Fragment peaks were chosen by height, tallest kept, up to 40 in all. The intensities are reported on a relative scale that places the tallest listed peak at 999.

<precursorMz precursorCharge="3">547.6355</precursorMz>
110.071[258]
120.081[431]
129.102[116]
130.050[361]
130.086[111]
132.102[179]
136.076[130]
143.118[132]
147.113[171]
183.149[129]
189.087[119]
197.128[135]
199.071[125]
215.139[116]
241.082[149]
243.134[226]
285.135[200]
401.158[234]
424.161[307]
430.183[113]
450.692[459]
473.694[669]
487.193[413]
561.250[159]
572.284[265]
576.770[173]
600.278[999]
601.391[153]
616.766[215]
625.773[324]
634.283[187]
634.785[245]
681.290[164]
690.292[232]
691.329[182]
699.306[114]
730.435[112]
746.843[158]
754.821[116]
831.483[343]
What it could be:
* HFSDLPLTELELVK | 0.99
Chemical formula: C76H121N17O23
Theoretical neutral mass: 1639.8821 Da
Mass error: +1.6 ppm
Matched intensity: 38%
Bond coverage: 7 of 13
Protein match: Rod cGMP-specific 3',5'-cyclic phosphodiesterase subunit alpha (PDE6A, P11541)
Position in protein: 507-520
Species: Bos taurus
Order not shown by the fragments: H1-F2, S3-D4, P6-L7, L10-V13
Annotated peaks:
  110.071 imm. H
  120.081 imm. F
  129.102 y1-H2O
  130.086 y1-NH3
  147.113 y1
  285.135 b2
  487.193 b4
  572.284 a5
  600.278 b5
  601.391 y5
  730.435 y6
  831.483 y7

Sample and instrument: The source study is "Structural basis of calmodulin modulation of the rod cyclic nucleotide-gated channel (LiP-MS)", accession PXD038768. The biological source of the sample is Bos taurus. Experimental condition: material: rod outer segment membranes. The proteins were cleaved with trypsin. The spectra come from Orbitrap Exploris 480, and fragmentation was by HCD.